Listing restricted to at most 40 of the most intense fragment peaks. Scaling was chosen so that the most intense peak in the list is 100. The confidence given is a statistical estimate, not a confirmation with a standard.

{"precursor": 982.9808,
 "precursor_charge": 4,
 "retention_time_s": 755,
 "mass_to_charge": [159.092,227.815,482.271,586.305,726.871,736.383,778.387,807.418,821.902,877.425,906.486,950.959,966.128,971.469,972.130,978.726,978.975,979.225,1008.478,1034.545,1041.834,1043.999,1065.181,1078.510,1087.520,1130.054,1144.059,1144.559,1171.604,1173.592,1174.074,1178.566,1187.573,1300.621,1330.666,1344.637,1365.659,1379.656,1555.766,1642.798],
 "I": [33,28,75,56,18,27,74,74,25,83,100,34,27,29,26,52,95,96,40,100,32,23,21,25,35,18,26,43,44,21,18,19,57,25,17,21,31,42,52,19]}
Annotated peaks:
| m/z | ion |
|---|---|
| 736.383 | y6 |
| 807.418 | y7 +A |
| 906.486 | y8 +V |
| 1034.545 | y9 +Q |
| 1171.604 | y10 +H |
| 586.305 | y10 2+ |
| 1555.766 | y14 |
| 778.387 | y14 2+ |
| 1642.798 | y15 +S |
| 821.902 | y15 2+ |
| 482.271 | b4 |
| 726.871 | b13 2+ |
| 877.425 | b15 2+ +WD |
| 950.959 | b16 2+ +F |
| 1043.999 | b17 2+ +W |
| 1087.520 | b18 2+ +S |
| 1144.059 | b19 2+ +L |
| 1187.573 | b20 2+ +S |
| 1300.621 | b22 2+ +PE |
| 1379.656 | b24 2+ +SA |
| 1008.478 | b26 3+ +HQ |
| 1065.181 | b28 3+ +VA |
| 1078.510 | b18-H2O 2+ |
| 1178.566 | b20-H2O 2+ |
| 978.726 | p-NH3 4+ |
| 159.092 | immonium W |
| 978.975 | p-NH3 4+ isotope |
| 979.225 | p-NH3 4+ 2nd isotope |
| 1144.559 | b19 2+ isotope |
ID: RLPDSGLRSPNMQWDFWSLSPESAHQVAYLMGPR, probability 0.90
Mods: none
Chemical formula: C175H262N50O50S2
Explained intensity: 84%
Cleavages seen: 14 of 33
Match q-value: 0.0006
Observed mass: 3927.894 Da

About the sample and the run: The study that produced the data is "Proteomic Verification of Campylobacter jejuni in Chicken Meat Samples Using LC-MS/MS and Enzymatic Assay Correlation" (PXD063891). Bacterial colonies isolated from retail chicken meat, screened with a chromogenic hippuricase assay for Campylobacter jejuni, were analysed by shotgun proteomics to verify species identity. Isolates with both positive and negative enzymatic results were included. Colonies lysed in urea or SDS loading buffer with heat, short SDS-PAGE stacking into one band, in-gel trypsin digestion, desalting; nanoLC C18 20-min gradient, Orbitrap Exploris 240 positive mode DDA. Recorded for this sample: material: bacterial colonies isolated from retail chicken meat; medium: selective agar, microaerobic, 37 °C; extract: whole-cell lysate, in-gel trypsin digest. Peptides were produced with trypsin as the protease. What were the spectra measured on? Orbitrap Exploris 240.